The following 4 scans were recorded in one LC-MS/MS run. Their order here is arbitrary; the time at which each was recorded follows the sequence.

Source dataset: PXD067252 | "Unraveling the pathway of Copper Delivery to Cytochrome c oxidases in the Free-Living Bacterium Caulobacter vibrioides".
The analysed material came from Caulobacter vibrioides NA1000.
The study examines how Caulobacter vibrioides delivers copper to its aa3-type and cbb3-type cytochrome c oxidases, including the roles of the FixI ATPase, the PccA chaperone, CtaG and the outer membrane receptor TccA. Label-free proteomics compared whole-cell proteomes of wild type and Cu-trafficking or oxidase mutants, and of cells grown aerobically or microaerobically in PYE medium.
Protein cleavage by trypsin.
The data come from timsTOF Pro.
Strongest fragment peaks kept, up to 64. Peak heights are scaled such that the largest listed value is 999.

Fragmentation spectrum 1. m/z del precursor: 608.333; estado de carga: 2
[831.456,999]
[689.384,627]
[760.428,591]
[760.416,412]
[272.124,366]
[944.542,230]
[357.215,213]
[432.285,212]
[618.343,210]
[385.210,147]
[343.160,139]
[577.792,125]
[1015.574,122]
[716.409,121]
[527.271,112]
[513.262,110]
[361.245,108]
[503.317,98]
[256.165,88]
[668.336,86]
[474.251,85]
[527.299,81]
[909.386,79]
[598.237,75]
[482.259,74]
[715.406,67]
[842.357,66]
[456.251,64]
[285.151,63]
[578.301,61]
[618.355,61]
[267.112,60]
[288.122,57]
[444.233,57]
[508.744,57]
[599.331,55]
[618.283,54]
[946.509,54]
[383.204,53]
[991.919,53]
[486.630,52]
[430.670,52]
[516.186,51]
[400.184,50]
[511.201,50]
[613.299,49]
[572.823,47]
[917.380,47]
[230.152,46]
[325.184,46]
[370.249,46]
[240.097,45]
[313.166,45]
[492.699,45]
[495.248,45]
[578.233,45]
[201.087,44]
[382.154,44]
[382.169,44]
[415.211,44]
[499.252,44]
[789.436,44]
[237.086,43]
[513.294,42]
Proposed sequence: AEALAAADAALTK, 99%
Annotated peaks:
[831.456,999] y9
[689.384,627] y7
[760.428,591] n/a
[760.416,412] y8
[272.124,366] b3
[944.542,230] y10
[357.215,213] a4
[432.285,212] y4
[618.343,210] y6
[385.210,147] b4
[343.160,139] n/a
[577.792,125] n/a
[1015.574,122] y11
[716.409,121] n/a
[527.271,112] n/a
[513.262,110] n/a
[361.245,108] y3
[503.317,98] y5
[256.165,88] int. ALA
[668.336,86] n/a
[474.251,85] n/a
[527.299,81] n/a
[909.386,79] n/a
[598.237,75] n/a
[482.259,74] n/a
[715.406,67] n/a
[842.357,66] n/a
[456.251,64] b5
[285.151,63] n/a
[578.301,61] n/a
[618.355,61] n/a
[267.112,60] n/a
[288.122,57] n/a
[444.233,57] n/a
[508.744,57] n/a
[599.331,55] prec-H2O++
[618.283,54] n/a
[946.509,54] n/a
[383.204,53] n/a
[991.919,53] n/a
[486.630,52] n/a
[430.670,52] n/a
[516.186,51] n/a
[400.184,50] n/a
[511.201,50] n/a
[613.299,49] n/a
[572.823,47] y12++
[917.380,47] n/a
[230.152,46] y2-H2O
[325.184,46] n/a
[370.249,46] n/a
[240.097,45] n/a
[313.166,45] n/a
[492.699,45] n/a
[495.248,45] n/a
[578.233,45] n/a
[201.087,44] b2
[382.154,44] n/a
[382.169,44] n/a
[415.211,44] n/a
[499.252,44] n/a
[789.436,44] n/a
[237.086,43] n/a
[513.294,42] n/a
Elution time: 31.6 minutes

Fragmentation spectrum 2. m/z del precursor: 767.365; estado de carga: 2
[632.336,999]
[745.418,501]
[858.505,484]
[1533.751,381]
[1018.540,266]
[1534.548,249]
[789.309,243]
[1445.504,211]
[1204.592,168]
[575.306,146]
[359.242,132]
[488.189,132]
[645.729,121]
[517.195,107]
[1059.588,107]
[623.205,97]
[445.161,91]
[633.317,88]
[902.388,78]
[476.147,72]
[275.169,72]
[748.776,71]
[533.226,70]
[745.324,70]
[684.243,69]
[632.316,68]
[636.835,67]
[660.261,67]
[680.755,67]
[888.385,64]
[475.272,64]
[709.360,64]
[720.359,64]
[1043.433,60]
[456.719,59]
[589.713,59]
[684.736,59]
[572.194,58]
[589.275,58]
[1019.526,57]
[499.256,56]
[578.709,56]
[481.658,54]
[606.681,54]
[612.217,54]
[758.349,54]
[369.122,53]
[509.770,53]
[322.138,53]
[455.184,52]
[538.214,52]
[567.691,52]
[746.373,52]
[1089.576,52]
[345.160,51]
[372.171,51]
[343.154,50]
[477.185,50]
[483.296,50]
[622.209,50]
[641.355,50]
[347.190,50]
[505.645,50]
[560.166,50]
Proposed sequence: AEEDAC(+57.02)LLGTDAIR, 99%
Annotated peaks:
[632.336,999] y6
[745.418,501] y7
[858.505,484] y8
[1533.751,381] n/a
[1018.540,266] y9
[1534.548,249] n/a
[789.309,243] b7
[1445.504,211] n/a
[1204.592,168] y11
[575.306,146] y5
[359.242,132] y3
[488.189,132] n/a
[645.729,121] n/a
[517.195,107] n/a
[1059.588,107] n/a
[623.205,97] n/a
[445.161,91] b4
[633.317,88] n/a
[902.388,78] b8
[476.147,72] int. EDAC(+57.02)
[275.169,72] n/a
[748.776,71] n/a
[533.226,70] n/a
[745.324,70] n/a
[684.243,69] n/a
[632.316,68] n/a
[636.835,67] n/a
[660.261,67] n/a
[680.755,67] n/a
[888.385,64] n/a
[475.272,64] n/a
[709.360,64] n/a
[720.359,64] n/a
[1043.433,60] n/a
[456.719,59] n/a
[589.713,59] n/a
[684.736,59] n/a
[572.194,58] n/a
[589.275,58] n/a
[1019.526,57] n/a
[499.256,56] n/a
[578.709,56] n/a
[481.658,54] n/a
[606.681,54] n/a
[612.217,54] n/a
[758.349,54] prec-H2O++
[369.122,53] n/a
[509.770,53] y9++
[322.138,53] n/a
[455.184,52] n/a
[538.214,52] n/a
[567.691,52] n/a
[746.373,52] n/a
[1089.576,52] y10
[345.160,51] int. AC(+57.02)L
[372.171,51] n/a
[343.154,50] n/a
[477.185,50] n/a
[483.296,50] n/a
[622.209,50] n/a
[641.355,50] n/a
[347.190,50] n/a
[505.645,50] n/a
[560.166,50] n/a
Elution time: 34.6 minutes

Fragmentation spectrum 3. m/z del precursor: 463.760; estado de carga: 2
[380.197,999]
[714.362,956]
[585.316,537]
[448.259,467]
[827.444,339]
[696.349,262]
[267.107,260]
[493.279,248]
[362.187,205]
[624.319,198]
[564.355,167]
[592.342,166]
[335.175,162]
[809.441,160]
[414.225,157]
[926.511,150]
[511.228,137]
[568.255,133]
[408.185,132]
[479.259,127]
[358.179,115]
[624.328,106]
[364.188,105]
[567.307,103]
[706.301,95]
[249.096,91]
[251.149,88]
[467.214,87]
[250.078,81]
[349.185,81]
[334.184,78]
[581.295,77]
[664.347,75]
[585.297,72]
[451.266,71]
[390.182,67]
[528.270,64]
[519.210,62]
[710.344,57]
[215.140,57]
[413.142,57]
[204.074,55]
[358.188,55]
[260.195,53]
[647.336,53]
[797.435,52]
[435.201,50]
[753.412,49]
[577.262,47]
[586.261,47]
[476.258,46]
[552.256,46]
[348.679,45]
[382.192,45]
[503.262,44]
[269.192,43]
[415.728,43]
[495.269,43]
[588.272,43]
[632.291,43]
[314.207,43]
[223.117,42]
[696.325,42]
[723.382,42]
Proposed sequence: VIEHLMGK, 99%
Annotated peaks:
[380.197,999] n/a
[714.362,956] y6
[585.316,537] y5
[448.259,467] y4
[827.444,339] y7
[696.349,262] y6-H2O
[267.107,260] n/a
[493.279,248] int. IEHL
[362.187,205] n/a
[624.319,198] n/a
[564.355,167] n/a
[592.342,166] b5
[335.175,162] y3
[809.441,160] y7-H2O
[414.225,157] y7++
[926.511,150] prec
[511.228,137] n/a
[568.255,133] n/a
[408.185,132] n/a
[479.259,127] b4
[358.179,115] n/a
[624.328,106] n/a
[364.188,105] n/a
[567.307,103] n/a
[706.301,95] n/a
[249.096,91] n/a
[251.149,88] n/a
[467.214,87] n/a
[250.078,81] n/a
[349.185,81] n/a
[334.184,78] n/a
[581.295,77] n/a
[664.347,75] n/a
[585.297,72] n/a
[451.266,71] a4
[390.182,67] n/a
[528.270,64] n/a
[519.210,62] n/a
[710.344,57] n/a
[215.140,57] n/a
[413.142,57] n/a
[204.074,55] n/a
[358.188,55] n/a
[260.195,53] n/a
[647.336,53] n/a
[797.435,52] n/a
[435.201,50] n/a
[753.412,49] n/a
[577.262,47] n/a
[586.261,47] n/a
[476.258,46] n/a
[552.256,46] n/a
[348.679,45] y6-H2O++
[382.192,45] int. HLM
[503.262,44] n/a
[269.192,43] n/a
[415.728,43] n/a
[495.269,43] n/a
[588.272,43] n/a
[632.291,43] n/a
[314.207,43] a3
[223.117,42] n/a
[696.325,42] n/a
[723.382,42] b6
Elution time: 21.8 minutes

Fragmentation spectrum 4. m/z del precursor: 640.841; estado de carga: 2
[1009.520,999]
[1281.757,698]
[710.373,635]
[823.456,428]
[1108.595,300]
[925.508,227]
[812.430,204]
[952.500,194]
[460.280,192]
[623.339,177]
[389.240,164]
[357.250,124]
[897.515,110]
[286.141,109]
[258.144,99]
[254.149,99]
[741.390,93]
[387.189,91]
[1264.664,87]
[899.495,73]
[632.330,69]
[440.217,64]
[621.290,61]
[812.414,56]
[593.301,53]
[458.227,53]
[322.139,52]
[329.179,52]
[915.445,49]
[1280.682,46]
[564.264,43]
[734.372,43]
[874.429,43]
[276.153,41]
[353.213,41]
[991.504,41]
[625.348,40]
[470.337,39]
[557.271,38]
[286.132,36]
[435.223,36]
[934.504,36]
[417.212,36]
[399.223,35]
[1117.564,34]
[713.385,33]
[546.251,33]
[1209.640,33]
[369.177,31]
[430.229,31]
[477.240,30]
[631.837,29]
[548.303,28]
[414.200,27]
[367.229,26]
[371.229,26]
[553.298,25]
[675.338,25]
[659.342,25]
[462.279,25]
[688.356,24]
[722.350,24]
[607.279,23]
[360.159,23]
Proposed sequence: ATVGEISYALEK, 99%
Annotated peaks:
[1009.520,999] y9
[1281.757,698] n/a
[710.373,635] y6
[823.456,428] y7
[1108.595,300] y10
[925.508,227] n/a
[812.430,204] n/a
[952.500,194] y8
[460.280,192] y4
[623.339,177] y5
[389.240,164] y3
[357.250,124] n/a
[897.515,110] n/a
[286.141,109] int. VGE
[258.144,99] y2-H2O
[254.149,99] b3-H2O
[741.390,93] n/a
[387.189,91] int. TVGE
[1264.664,87] n/a
[899.495,73] n/a
[632.330,69] prec-NH3++
[440.217,64] b5-H2O
[621.290,61] n/a
[812.414,56] n/a
[593.301,53] n/a
[458.227,53] b5
[322.139,52] int. SYA
[329.179,52] b4
[915.445,49] n/a
[1280.682,46] prec
[564.264,43] n/a
[734.372,43] n/a
[874.429,43] b9-H2O
[276.153,41] y2
[353.213,41] n/a
[991.504,41] y9-H2O
[625.348,40] n/a
[470.337,39] n/a
[557.271,38] n/a
[286.132,36] n/a
[435.223,36] int. ISYA
[934.504,36] n/a
[417.212,36] n/a
[399.223,35] int. VGEI
[1117.564,34] n/a
[713.385,33] n/a
[546.251,33] n/a
[1209.640,33] y11
[369.177,31] n/a
[430.229,31] a5
[477.240,30] n/a
[631.837,29] prec-H2O++
[548.303,28] n/a
[414.200,27] n/a
[367.229,26] n/a
[371.229,26] y3-H2O
[553.298,25] b6-H2O
[675.338,25] n/a
[659.342,25] n/a
[462.279,25] n/a
[688.356,24] n/a
[722.350,24] n/a
[607.279,23] n/a
[360.159,23] n/a
Elution time: 34.2 minutes